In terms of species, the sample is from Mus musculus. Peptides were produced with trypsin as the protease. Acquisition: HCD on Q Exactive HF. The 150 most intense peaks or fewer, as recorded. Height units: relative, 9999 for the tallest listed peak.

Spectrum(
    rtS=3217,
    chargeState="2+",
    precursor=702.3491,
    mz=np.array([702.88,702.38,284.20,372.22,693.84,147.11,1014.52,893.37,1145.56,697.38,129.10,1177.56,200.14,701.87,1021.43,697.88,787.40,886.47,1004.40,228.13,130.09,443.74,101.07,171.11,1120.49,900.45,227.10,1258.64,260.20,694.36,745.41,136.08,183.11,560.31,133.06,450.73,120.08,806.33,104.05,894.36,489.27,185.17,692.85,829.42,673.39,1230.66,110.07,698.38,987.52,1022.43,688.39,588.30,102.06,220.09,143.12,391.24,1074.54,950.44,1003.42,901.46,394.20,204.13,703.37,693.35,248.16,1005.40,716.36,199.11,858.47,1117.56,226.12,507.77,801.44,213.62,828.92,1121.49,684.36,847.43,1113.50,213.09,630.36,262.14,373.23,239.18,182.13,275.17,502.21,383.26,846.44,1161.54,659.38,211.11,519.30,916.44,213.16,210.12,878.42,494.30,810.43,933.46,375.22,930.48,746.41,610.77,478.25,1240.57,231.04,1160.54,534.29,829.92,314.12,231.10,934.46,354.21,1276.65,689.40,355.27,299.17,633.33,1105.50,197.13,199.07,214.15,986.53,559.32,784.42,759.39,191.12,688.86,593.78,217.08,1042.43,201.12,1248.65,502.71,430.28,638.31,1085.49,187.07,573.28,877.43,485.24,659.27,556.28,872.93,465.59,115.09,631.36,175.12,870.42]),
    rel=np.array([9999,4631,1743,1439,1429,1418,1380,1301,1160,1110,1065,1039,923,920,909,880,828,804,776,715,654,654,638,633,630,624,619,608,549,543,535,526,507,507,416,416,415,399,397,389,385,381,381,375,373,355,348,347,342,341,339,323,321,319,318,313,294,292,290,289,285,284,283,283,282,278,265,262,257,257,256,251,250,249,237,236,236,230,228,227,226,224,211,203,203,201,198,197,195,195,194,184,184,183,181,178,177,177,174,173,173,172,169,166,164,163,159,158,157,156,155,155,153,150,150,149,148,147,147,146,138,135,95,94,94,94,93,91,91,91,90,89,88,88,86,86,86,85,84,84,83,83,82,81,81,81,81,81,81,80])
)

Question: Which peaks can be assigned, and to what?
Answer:
y1 +K 147.11
y2 +G 204.13
y3 +A 275.17
y4 +P 372.22
y6 +SE 588.30
y8 +CD 806.33
y9 +S 893.37
y10 +Q 1021.43
y11 +V 1120.49
b2 +GL 171.11
b3 +L 284.20
b4 +V 383.26
y1-H2O 129.10
y1-NH3 130.09
y4-H2O 354.21
y10-H2O 1003.42
y10-NH3 1004.40
y10-H2O²⁺ 502.21
b5-NH3 494.30
a2 143.12
a4 355.27
PAG internal 226.12
Q immonium 101.07
E immonium 102.06
y4+i 373.23
y10-H2O²⁺+i 502.71
y9+i 894.36
y10-NH3+i 1005.40
y10+i 1022.43
y11+i 1121.49

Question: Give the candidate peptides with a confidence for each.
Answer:
* GLLVQSCDSEPAGK, probability 99%

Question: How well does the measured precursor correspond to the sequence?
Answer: The computed m/z is 702.3454; the error is therefore +5.3 ppm.

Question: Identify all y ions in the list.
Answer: y1, y2, y3, y4, y6, y8, y9, y10 and y11.

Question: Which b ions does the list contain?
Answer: b2, b3 and b4.